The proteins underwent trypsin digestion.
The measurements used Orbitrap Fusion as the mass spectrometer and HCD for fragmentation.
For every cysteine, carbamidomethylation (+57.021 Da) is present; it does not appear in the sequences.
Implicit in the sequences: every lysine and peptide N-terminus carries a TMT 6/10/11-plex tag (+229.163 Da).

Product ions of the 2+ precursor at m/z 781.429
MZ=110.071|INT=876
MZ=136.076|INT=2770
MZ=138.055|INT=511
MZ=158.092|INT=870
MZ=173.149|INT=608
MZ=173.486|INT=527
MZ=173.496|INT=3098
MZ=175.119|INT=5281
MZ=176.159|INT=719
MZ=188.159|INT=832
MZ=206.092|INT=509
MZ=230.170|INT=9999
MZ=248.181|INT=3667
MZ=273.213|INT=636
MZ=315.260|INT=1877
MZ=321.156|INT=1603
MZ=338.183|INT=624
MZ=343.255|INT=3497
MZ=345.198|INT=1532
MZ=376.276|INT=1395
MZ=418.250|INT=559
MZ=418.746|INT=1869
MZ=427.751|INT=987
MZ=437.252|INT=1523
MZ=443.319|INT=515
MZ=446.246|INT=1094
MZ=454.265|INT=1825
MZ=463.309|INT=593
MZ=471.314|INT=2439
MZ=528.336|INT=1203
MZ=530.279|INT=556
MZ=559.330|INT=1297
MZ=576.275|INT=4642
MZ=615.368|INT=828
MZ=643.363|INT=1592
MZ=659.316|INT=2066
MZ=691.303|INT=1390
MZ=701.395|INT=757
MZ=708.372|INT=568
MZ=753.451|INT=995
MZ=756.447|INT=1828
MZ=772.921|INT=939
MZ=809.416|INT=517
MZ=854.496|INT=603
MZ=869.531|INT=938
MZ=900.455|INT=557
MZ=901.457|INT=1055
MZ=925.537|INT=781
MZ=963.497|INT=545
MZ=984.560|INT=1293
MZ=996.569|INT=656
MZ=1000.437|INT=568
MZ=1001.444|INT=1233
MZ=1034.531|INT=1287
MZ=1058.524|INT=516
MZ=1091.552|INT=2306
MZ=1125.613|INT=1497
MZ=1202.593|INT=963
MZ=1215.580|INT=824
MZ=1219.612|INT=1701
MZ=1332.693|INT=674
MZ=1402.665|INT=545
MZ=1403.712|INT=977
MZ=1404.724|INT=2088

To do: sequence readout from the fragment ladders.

The precursor, m/z 781.429 with charge state 2+, has neutral mass 1560.843 Da.

The y ions, taken from the C-terminus, build up from water plus a proton (19.018):
y1 175.119: +156.101 = R
y2 338.183: +163.064 = Y
y3 437.252: +99.069 = V
y(n) 708.372: +271.120 = a gap (could be D + R, in either order)
y(n) 809.416: +101.044 = T
y(n) 1034.531: +225.115 = a gap (could be P + Q, in either order)
y(n) 1091.552: +57.021 = G
y(n) 1219.612: +128.060 = Q
How far from the last y ion to MH+? 342.24 = L/I with the terminal +229.16

b series, N-terminal residue first, counted from a proton (1.007):
b1 343.255: +342.248 = L/I with the terminal +229.16
b2 471.314: +128.059 = Q
b3 528.336: +57.022 = G
b5 753.451: +225.115 = a gap (could be P + Q, in either order)
b6 854.496: +101.045 = T
b7 925.537: +71.041 = A
b8 996.569: +71.032 = A
b9 1125.613: +129.044 = E
(MH+ - H2O) less the final b ion: 418.23 = a gap, left open

Putting the steps together: LQG<gap 225.115>TAAEVYR. This is not a full sequence. Each L may be isoleucine.

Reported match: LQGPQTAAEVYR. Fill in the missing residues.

The gap of 225.115 is PQ, calculated 225.111.
Total: 1560.846 Da calculated, 1560.843 Da from the precursor.

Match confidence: very high, 99%
Peak identities: 230.170: tag ion | 175.119: y1+ | 343.255: b1+ | 136.076: Imm-Y | 471.314: b2+ | 1091.552: y10+ | 315.260: a1+ | 1219.612: y11+ | 321.156: y2-NH3+ | 437.252: y3+ | 1125.613: b9+ | 1034.531: y9+ | 528.336: b3+ | 753.451: b5+ | 1202.593: y11-NH3+ | 772.921: prec-NH3++ | 158.092: y1-NH3+ | 925.537: b7+ | 996.569: b8+ | 338.183: y2+ | 854.496: b6+ | 708.372: y6+ | 809.416: y7+ | 443.319: a2+
Probable second peptide in the scan: DTLPEDTGYYR [z=2] - 446.246: b2+ | 559.330: b3+ | 659.316: y5+ | 900.455: b6+ | 1000.437: y8+ | 1058.524: b8+